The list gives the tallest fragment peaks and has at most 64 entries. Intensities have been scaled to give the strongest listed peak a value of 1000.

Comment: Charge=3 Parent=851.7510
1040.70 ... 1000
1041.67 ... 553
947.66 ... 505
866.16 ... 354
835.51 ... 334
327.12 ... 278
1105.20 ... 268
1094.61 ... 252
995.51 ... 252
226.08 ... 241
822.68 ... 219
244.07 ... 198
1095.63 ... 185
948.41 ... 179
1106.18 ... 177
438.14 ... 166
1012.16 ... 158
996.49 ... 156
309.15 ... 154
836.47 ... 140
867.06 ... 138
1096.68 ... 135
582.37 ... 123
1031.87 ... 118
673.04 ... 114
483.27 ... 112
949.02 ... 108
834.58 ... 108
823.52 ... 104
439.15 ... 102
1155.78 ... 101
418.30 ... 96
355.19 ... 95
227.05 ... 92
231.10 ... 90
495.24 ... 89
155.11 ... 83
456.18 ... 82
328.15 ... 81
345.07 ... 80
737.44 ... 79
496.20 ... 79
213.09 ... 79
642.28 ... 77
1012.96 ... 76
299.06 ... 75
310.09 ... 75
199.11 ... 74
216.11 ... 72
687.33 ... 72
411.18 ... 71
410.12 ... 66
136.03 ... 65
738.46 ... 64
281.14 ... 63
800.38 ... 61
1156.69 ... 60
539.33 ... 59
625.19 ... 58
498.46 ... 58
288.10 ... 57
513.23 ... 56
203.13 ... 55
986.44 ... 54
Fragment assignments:
155.11 y1 +K(+8)
355.19 y3 +SI
483.27 y4 +Q
582.37 y5 +V
835.51 y8 +PGV
418.30 y8^2+
995.51 y9 +C(cam)
498.46 y9^2+
1094.61 y10 +V
673.04 y12^2+ +HI
737.44 y13^2+ +E
822.68 y15^2+ +GI
866.16 y16^2+ +S
947.66 y17^2+ +Y
1012.16 y18^2+ +E
1040.70 y19^2+ +G
1105.20 y20^2+ +E
1155.78 y21^2+ +T
244.07 b2 +EN
345.07 b3 +T
986.44 b18^2+
226.08 b2-H2O
327.12 b3-H2O
456.18 b4-H2O
513.23 b5-H2O
642.28 b6-H2O
216.11 a2
136.03 imm. Y
836.47 y8 M+1
996.49 y9 M+1
1095.63 y10 M+1
Candidate peptides:
  ENTEGEYSGIEHIVC(cam)PGVVQSIK(+8) [near certain]
PTMs: carbamidomethylation on C15 and a heavy SILAC label on K23 | Calculated mass: 2552.2308 Da | Error: +0.1 ppm | Explained intensity: 62% | Bonds covered: 16 of 22 | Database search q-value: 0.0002 | Organism: Saccharomyces cerevisiae | Precursor neutral mass: 2552.231 Da | Residues whose order the peaks leave open: E1-N2, G9-I10, H12-I13, P16-V18, S21-I22

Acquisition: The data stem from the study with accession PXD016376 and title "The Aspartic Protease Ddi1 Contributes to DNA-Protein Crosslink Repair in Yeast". Species sampled: Saccharomyces cerevisiae. Conditions of this sample: material: chromatin fraction. The proteins had been digested by trypsin. Instrument: Orbitrap Fusion, HCD. Fragments were measured at unit resolution, so match them within 0.5 m/z.